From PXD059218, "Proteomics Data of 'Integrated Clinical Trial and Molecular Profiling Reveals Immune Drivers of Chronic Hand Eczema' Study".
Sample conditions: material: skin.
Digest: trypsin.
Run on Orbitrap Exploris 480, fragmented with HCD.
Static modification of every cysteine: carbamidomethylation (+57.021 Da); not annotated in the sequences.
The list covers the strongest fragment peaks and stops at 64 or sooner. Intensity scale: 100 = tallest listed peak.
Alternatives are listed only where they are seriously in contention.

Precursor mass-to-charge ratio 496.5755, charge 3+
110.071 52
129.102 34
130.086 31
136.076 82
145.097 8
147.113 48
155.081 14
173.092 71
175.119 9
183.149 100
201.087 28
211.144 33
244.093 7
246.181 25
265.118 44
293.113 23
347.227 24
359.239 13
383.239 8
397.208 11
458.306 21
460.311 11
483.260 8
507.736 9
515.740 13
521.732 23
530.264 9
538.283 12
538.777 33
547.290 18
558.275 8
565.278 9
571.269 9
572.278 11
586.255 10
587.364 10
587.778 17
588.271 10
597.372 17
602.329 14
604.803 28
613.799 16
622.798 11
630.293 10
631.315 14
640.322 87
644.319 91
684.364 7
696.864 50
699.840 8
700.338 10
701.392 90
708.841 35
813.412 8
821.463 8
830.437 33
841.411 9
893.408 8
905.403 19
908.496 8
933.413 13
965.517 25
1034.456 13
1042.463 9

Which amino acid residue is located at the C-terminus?
Lysine, K.

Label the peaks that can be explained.
- y_10++, 644.319
- a_2, 173.092
- imm(H), 110.071
- y_1, 147.113
- y_11++, 708.841
- y_1-H2O, 129.102
- y_1-NH3, 130.086
- b_2, 201.087
- y_2, 246.181
- y_9++, 587.778
- y_11-H2O++ isotope, 700.338
- y_8++, 530.264
- y_11-H2O++, 699.840
- y_3, 383.239

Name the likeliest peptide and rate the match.
AELDREDFEHVK
Estimated probability: 99%
Looks chimeric with: YENEVALR, charge 2, m/z 497.25; its peaks: y_1 175.119, b_2 293.113, y_3 359.239, y_4 458.306, y_6 701.392, y_7 830.437